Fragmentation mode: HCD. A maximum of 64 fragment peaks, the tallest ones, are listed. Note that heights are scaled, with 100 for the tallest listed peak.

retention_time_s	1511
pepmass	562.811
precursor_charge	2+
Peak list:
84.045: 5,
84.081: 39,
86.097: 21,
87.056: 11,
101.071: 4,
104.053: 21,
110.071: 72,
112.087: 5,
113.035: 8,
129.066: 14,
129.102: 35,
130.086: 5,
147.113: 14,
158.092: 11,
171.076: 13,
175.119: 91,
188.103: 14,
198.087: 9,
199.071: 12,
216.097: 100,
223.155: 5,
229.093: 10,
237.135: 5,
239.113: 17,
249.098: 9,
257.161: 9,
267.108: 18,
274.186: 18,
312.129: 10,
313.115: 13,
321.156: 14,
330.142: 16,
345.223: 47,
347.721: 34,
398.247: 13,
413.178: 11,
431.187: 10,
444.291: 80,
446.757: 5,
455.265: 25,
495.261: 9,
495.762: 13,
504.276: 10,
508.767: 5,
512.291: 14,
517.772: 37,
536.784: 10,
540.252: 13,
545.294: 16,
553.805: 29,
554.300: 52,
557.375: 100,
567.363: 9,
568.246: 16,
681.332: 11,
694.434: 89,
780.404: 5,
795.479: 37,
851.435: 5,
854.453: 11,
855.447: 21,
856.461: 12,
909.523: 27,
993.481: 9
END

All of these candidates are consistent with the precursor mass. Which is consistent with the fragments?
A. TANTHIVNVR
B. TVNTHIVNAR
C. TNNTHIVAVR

Candidate C. A count of matched b and y ions gives 4 for A, 2 for B and 19 for C.

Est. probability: 0.99
Peak assignments: Imm-L/I 86.097, Imm-N 87.056, Imm-H 110.071, Imm-R-NH3 112.087, y1-NH3 158.092, y1 175.119, a2 188.103, b2-H2O 198.087, b2-NH3 199.071, b2 216.097, int. NN 229.093, int. TH 239.113, y2-NH3 257.161, y2 274.186, b3-H2O 312.129, b3-NH3 313.115, b3 330.142, y3 345.223, y6(2+) 347.721, y7(2+) 398.247, b4-H2O 413.178, b4 431.187, y4 444.291, y8-NH3(2+) 446.757, y8(2+) 455.265, y9(2+) 512.291, a5 540.252, parent-H2O(2+) 553.805, parent-NH3(2+) 554.300, y5 557.375, b5 568.246, b6 681.332, y6 694.434, b7 780.404, y7 795.479, b8 851.435, y8 909.523